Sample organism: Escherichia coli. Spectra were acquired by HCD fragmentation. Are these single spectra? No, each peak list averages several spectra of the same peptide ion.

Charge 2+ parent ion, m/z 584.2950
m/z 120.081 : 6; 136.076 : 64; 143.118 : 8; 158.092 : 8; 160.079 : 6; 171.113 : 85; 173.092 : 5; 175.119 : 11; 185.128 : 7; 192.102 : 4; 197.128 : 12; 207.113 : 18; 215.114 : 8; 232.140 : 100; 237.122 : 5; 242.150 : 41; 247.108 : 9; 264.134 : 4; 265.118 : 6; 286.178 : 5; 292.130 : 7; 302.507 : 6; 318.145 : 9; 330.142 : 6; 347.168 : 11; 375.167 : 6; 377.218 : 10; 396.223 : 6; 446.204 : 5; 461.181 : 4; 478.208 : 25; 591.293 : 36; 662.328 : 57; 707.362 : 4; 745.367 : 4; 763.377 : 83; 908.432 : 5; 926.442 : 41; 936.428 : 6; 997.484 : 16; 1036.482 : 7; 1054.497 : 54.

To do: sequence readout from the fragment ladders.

In neutral form, the 2+ precursor at m/z 584.2950 has a mass of 1166.575 Da.

The y ladder begins at 19.018 (water plus a proton) and is read from the C-terminus:
y1 175.119: +156.101 = R
y2 232.140: +57.021 = G
y3 347.168: +115.028 = D
y4 478.208: +131.040 = M
y5 591.293: +113.085 = L/I
y6 662.328: +71.035 = A
y7 763.377: +101.049 = T
y8 926.442: +163.065 = Y
y9 997.484: +71.042 = A
y10 1054.497: +57.013 = G
The whole peptide (MH+) lies 113.09 above the last y ion, matching L/I

Reading the b ions from the N-terminus, with a proton (1.007) as the start:
b2 171.113: +170.106 = tentatively A + V, or G + L/I, order unknown
b3 242.150: +71.037 = A

Matched peptide: IGAYTALMDGR. Calculated mass: 1166.575 Da. The steps do not tell L from I, so the letters chosen there are not shown by the ladders.

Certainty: 0.99
Fragment assignments:
  232.14 y2
  171.11 b2
  763.38 y7
  136.08 imm. Y
  662.33 y6
  1054.50 y10
  242.15 b3
  926.44 y8
  591.29 y5
  478.21 y4
  997.48 y9
  347.17 y3
  175.12 y1
  247.11 int(YT-H2O)
  158.09 y1-NH3
  215.11 y2-NH3
  143.12 a2
  185.13 int(AL)
  292.13 int(GAY)
  1036.48 y10-H2O
  265.12 int(YT)
  330.14 y3-NH3
  908.43 y8-H2O
  173.09 int(TA)
  237.12 int(YT-CO)
  286.18 int(TAL)
  461.18 y4-NH3
  745.37 y7-H2O